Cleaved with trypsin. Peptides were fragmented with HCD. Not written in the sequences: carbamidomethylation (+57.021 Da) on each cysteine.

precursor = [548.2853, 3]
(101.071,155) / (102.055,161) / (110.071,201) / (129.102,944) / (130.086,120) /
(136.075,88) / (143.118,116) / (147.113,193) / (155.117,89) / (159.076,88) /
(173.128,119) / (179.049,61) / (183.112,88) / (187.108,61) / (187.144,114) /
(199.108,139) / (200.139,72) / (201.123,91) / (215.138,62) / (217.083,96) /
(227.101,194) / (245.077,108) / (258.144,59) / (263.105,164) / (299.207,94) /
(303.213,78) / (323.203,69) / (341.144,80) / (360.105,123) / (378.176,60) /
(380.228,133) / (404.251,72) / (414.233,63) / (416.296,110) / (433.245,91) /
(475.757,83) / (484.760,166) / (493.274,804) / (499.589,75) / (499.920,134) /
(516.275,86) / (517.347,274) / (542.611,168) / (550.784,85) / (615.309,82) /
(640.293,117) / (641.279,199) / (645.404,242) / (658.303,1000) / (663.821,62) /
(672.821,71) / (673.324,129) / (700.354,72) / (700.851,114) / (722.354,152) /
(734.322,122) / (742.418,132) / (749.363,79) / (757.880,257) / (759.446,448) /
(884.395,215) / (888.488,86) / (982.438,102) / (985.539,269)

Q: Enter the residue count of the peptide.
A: A total of 14 residues.

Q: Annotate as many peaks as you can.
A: 101.07 [imm Q], 102.06 [imm E], 129.10 [y1-H2O+], 130.09 [y1-NH3+], 147.11 [y1+], 183.11 [b2-NH3+], 187.14 [internal TL-CO], 199.11 [b4-NH3++], 200.14 [b2+], 215.14 [internal TL], 217.08 [internal DE-CO], 227.10 [internal PE], 245.08 [internal DE], 299.21 [b3+], 303.21 [y2+], 323.20 [y5++], 341.14 [internal PEN], 360.11 [internal DED], 378.18 [b7++], 380.23 [y6++], 414.23 [b4+], 416.30 [y3+], 484.76 [y8-NH3++], 493.27 [y8++], 517.35 [y4+], 542.61 [precursor-NH3+++], 550.78 [y9++], 615.31 [y10++], 640.29 [b6-H2O+], 641.28 [b6-NH3+], 645.40 [y5+], 658.30 [b6+], 663.82 [y11-H2O++], 672.82 [y11++], 722.35 [y12++], 742.42 [y6-NH3+], 749.36 [y13-NH3++], 757.88 [y13++], 759.45 [y6+], 884.40 [b8+], 888.49 [y7+], 985.54 [y8+]

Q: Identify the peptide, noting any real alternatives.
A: KAVDEDPENQTLRK
Probability correct: 0.99

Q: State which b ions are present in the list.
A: b2, b3, b4, b6, b7 and b8.

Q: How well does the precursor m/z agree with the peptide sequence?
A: Calculated m/z 548.2847 implies an error of +1.1 ppm.

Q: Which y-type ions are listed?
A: y1, y2, y3, y4, y5, y6, y7, y8, y9, y10, y11, y12 and y13.